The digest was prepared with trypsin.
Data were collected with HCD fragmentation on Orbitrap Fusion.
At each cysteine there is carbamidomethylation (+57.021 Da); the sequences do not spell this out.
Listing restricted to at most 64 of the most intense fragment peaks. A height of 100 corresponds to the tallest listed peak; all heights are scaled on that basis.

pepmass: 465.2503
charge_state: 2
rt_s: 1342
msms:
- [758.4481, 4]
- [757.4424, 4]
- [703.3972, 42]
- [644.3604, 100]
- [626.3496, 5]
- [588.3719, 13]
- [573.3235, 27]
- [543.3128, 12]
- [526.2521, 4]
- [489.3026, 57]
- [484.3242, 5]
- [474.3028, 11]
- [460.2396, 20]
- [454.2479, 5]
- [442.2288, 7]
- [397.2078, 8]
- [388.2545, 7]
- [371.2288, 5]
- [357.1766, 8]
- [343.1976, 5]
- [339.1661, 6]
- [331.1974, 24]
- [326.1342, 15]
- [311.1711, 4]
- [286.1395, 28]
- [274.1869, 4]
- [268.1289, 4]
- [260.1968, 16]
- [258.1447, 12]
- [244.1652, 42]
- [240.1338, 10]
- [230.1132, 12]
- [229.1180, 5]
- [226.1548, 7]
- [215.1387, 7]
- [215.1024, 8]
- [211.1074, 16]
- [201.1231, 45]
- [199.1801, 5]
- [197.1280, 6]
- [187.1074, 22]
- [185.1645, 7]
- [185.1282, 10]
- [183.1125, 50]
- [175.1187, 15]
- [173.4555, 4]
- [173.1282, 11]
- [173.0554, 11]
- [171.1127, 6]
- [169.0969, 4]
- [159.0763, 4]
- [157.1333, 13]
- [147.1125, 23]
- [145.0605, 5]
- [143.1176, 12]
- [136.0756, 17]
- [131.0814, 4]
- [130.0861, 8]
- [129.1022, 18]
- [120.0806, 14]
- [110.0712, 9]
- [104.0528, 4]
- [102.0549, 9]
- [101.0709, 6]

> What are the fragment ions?
y1 +K at 147.1125, y2 +P at 244.1652, y3 +S at 331.1974, y4 +E at 460.2396, y5 +I at 573.3235, y6 +A at 644.3604, y7 +I at 757.4424, b2 +DG at 173.0554, b3 +I at 286.1395, b4 +A at 357.1766, y1-H2O at 129.1022, y1-NH3 at 130.0861, y2-H2O at 226.1548, y4-H2O at 442.2288, y6-H2O at 626.3496, b3-H2O at 268.1289, b4-H2O at 339.1661, a2 at 145.0605, a3 at 258.1447, Imm-E at 102.0549

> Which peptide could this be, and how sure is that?
* DGIAIESPK - secure, 99%

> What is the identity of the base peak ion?
Identity of m/z 644.3604: y6 - the last 6 residues (AIESPK), charge 1+.